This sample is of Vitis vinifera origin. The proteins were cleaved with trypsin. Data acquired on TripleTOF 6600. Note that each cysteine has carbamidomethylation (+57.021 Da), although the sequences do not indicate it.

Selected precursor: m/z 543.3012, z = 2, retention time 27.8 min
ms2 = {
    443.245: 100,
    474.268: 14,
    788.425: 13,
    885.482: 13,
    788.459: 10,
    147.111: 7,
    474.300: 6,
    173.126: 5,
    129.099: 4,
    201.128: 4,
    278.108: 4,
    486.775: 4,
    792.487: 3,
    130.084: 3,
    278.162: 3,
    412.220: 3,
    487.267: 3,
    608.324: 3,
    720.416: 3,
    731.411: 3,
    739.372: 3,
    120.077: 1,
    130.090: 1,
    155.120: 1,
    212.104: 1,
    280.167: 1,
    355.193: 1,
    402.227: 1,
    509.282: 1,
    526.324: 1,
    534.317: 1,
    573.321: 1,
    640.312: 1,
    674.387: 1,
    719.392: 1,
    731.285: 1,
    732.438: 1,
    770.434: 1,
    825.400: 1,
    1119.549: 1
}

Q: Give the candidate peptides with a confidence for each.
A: ISPGGTVPVMK (0.90)

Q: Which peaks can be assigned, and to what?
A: 129.099 (y1-H2O), 130.084 (y1-NH3), 147.111 (y1), 173.126 (a2), 201.128 (b2), 212.104 (internal PGG), 278.162 (y2), 280.167 (b3-H2O), 355.193 (b4), 412.220 (b5), 443.245 (y9++), 474.268 (y4), 486.775 (y10++), 534.317 (p-H2O++), 573.321 (y5), 674.387 (y6), 731.411 (y7), 770.434 (y8-H2O), 788.425 (y8), 885.482 (y9)

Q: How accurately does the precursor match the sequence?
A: -6.6 ppm, based on a calculated m/z of 543.3048.

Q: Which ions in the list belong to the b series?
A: b2, b4 and b5.

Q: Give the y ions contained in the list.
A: y1, y2, y4, y5, y6, y7, y8, y9 and y10.